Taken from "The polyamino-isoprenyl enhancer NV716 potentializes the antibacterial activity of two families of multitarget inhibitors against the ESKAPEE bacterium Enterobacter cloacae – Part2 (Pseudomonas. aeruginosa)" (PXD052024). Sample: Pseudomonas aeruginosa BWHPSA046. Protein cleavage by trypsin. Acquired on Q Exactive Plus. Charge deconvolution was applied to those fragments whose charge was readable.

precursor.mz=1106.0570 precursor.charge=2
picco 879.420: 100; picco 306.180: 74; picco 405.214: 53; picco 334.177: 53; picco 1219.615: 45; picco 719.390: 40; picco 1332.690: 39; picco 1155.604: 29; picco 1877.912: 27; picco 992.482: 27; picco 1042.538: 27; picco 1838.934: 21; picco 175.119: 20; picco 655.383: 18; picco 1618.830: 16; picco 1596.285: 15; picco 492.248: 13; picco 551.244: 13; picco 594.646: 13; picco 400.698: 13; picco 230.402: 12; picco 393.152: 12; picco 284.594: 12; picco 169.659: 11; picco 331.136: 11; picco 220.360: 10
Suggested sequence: (cam)-IYASTTNALINTGDGVGM(ox)ALR
How sure: 0.40
Fragment assignments:
175.119 y1+
306.180 a2+
334.177 b2+
405.214 b3+
492.248 b4+
719.390 y7+
879.420 b8+
992.482 y10+
1219.615 b11+
1332.690 y13+
1618.830 y16+
1877.912 y19+